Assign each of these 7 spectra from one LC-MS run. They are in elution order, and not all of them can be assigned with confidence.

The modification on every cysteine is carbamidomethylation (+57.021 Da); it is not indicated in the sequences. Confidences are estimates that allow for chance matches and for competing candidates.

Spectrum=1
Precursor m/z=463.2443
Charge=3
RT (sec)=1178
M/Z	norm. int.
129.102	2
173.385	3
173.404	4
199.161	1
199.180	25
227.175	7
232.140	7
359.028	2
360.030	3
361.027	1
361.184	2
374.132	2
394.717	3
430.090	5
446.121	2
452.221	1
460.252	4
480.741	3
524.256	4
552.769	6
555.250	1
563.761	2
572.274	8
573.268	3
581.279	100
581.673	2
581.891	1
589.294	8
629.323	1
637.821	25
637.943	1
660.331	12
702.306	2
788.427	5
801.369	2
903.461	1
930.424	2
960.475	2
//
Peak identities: 232.14 y2+ +GR | 361.18 y3+ +E | 460.25 y4+ +V | 589.29 y5+ +E | 660.33 y6+ +A | 788.43 y7+ +K | 394.72 y7++ | 903.46 y8+ +D | 960.48 y9+ +G | 480.74 y9++ | 524.26 y10++ +S | 552.77 y11++ +G | 581.28 y12++ +G | 637.82 y13++ +I | 227.18 b2+ +II | 572.27 y5-NH3+ | 199.18 a2+
Call: IIGGSGDKAEVEGR (high)

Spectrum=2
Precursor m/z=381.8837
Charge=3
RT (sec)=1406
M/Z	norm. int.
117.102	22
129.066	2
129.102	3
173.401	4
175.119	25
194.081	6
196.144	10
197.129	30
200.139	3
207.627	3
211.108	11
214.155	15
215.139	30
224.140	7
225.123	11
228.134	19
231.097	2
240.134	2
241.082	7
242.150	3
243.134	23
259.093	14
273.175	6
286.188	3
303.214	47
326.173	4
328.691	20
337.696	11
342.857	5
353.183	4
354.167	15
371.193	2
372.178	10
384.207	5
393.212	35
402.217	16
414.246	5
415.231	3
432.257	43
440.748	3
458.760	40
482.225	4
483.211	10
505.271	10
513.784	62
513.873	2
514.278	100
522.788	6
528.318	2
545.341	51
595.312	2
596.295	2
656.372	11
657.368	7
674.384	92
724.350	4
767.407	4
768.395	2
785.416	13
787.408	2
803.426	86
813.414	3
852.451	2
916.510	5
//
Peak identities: 175.12 y1+ +R | 303.21 y2+ +K | 432.26 y3+ +E | 545.34 y4+ +I | 273.18 y4++ | 674.38 y5+ +E | 337.70 y5++ | 803.43 y6+ +E | 402.22 y6++ | 916.51 y7+ +L | 458.76 y7++ | 522.79 y8++ +Q | 228.13 b2+ +VQ | 286.19 y2-NH3+ | 414.25 y3-H2O+ | 415.23 y3-NH3+ | 207.63 y3-H2O++ | 528.32 y4-NH3+ | 656.37 y5-H2O+ | 328.69 y5-H2O++ | 785.42 y6-H2O+ | 393.21 y6-H2O++ | 513.78 y8-H2O++ | 514.28 y8-NH3++ | 211.11 b2-NH3+ | 200.14 a2+ | 214.16 int(QL-CO) | 215.14 int(LE-CO) | 225.12 int(LE-H2O) | 231.10 int(EE-CO) | 241.08 int(EE-H2O) | 242.15 int(QL) | 243.13 int(LE) | 259.09 int(EE) | 353.18 int(QLE-H2O) | 354.17 int(LEE-H2O) | 371.19 int(QLE) | 372.18 int(LEE)
Call: VQLEEIEKR (high)

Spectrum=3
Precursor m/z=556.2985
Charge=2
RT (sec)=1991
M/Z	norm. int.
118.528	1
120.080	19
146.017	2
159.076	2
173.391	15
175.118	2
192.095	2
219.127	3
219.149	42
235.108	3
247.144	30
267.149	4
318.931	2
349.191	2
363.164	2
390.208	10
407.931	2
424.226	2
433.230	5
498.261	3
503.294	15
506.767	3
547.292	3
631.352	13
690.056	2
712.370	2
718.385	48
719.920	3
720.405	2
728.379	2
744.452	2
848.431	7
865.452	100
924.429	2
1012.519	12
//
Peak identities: 175.12 y1+ +R | 390.21 y3+ +TN | 503.29 y4+ +L | 631.35 y5+ +Q | 718.39 y6+ +S | 865.45 y7+ +F | 433.23 y7++ | 1012.52 y8+ +F | 506.77 y8++ | 247.14 b2+ +VF | 848.43 y7-NH3+ | 424.23 y7-H2O++ | 219.15 a2+ | 547.29 precursor-H2O++ | 235.11 int(FS) | 363.16 int(FSQ) | 120.08 imm F
Call: VFFSQLTNR (high)

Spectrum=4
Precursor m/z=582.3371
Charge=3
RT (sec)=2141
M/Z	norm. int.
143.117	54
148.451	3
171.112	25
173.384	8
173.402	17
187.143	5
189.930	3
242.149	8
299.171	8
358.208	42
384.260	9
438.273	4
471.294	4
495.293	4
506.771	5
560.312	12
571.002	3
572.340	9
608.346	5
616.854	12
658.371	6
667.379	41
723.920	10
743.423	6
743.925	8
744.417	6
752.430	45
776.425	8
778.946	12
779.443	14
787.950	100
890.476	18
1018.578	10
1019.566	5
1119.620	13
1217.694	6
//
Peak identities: 358.21 y4+ | 471.29 y5+ +L | 572.34 y6+ +T | 776.43 y8+ +GF | 890.48 y9+ +N | 1018.58 y10+ +K | 1119.62 y11+ +T | 560.31 y11++ | 616.85 y12++ +I | 667.38 y13++ +T | 723.92 y14++ +L | 752.43 y15++ +G | 787.95 y16++ +A | 171.11 b2+ +GI | 242.15 b3+ +A | 299.17 b4+ +G | 608.35 y12-NH3++ | 658.37 y13-H2O++ | 743.42 y15-H2O++ | 743.93 y15-NH3++ | 778.95 y16-H2O++ | 779.44 y16-NH3++ | 495.29 b6-H2O+ | 143.12 a2+
Call: GIAGLTITKNGFTLPGGK (high)

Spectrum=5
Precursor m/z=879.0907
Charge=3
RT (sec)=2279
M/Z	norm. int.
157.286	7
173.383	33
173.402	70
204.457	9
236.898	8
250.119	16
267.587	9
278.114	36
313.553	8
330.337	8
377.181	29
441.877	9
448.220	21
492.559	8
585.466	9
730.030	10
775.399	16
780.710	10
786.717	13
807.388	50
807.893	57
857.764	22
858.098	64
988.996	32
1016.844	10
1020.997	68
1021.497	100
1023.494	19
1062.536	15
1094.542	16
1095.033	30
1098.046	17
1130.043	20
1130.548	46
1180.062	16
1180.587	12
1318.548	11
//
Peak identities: 807.39 y13++ | 1021.00 y17++ | 1094.54 y18++ +F | 1130.04 y19++ +A | 278.11 b2+ +NY | 377.18 b3+ +V | 448.22 b4+ +A | 989.00 y17-CH4SO++ | 1062.54 y18-CH4SO++ | 1098.05 y19-CH4SO++ | 250.12 a2+ | 857.76 precursor-CH4SO+++ | 807.89 y13++ M+1 | 858.10 precursor-CH4SO+++ M+1 | 1021.50 y17++ M+1 | 1130.55 y19++ M+1
Call: NYVAFPSKDPQFHM(ox)NAGFFVFR (low)

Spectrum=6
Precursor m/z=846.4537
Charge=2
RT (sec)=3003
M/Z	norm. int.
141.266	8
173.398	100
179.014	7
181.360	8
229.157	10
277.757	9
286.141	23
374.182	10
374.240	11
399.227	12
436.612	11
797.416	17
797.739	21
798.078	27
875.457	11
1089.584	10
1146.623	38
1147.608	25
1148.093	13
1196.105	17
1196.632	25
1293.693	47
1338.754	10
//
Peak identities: 374.24 y3+ +INK | 875.46 y7+ | 1089.58 y9+ +TI | 1146.62 y10+ +G | 1293.69 y11+ +F | 286.14 b3+ +GDL | 399.23 b4+ +I
Call: GDLIFGTIDSWLINK (fairly high)

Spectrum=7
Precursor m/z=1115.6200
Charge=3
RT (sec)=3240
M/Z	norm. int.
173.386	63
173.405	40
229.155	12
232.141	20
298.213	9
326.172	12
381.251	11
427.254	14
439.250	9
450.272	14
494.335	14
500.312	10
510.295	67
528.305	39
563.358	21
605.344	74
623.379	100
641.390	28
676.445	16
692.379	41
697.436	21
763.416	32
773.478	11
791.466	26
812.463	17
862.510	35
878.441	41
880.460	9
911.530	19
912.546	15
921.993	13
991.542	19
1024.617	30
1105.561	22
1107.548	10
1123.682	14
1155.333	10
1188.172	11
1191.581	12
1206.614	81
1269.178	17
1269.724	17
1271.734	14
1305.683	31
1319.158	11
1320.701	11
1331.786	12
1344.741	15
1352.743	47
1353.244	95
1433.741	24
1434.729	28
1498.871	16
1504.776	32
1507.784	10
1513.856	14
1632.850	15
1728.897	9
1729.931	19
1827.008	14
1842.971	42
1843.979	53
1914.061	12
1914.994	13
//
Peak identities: 232.14 y2+ +GR | 605.34 y5+ +PYL | 692.38 y6+ +S | 763.42 y7+ +A | 878.44 y8+ +D | 1105.56 y10+ +NL | 1206.61 y11+ +T | 1305.68 y12+ +V | 1433.74 y13+ +Q | 1504.78 y14+ +A | 1632.85 y15+ +Q | 1842.97 y17+ +PL | 921.99 y17++ | 1352.74 y26++ | 298.21 b3+ +AII | 427.25 b4+ +E | 528.31 b5+ +T | 641.39 b6+ +I | 1728.90 y16-NH3+ | 510.30 b5-H2O+ | 623.38 b6-H2O+ | 791.47 b8-H2O+ | 500.31 a5+ | 450.27 int(PAPLA) | 563.36 int(PAPLAI) | 1353.24 y26++ M+1 | 1843.98 y17+ M+1
Call: AIIETIPAPLAILDAPLQAQVTNLDASPYLGR (high)
Likely interfering peptide: FAIVASEFNQVIVDPLLAGAR [z=2] - 697.44 y7+ | 812.46 y8+ | 911.53 y9+ | 1024.62 y10+ | 1107.55 b10+ | 1123.68 y11+

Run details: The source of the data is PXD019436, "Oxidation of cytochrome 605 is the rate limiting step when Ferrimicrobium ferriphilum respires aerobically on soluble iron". Taxonomy: Ferrimicrobium acidiphilum DSM 19497. The sample: run type: fraction series; strain: DSM 19497; material: cells; fraction: basic reverse phase fraction 04. Digest: trypsin. The peptide ions were fragmented by HCD; the mass spectrometer was Orbitrap Fusion.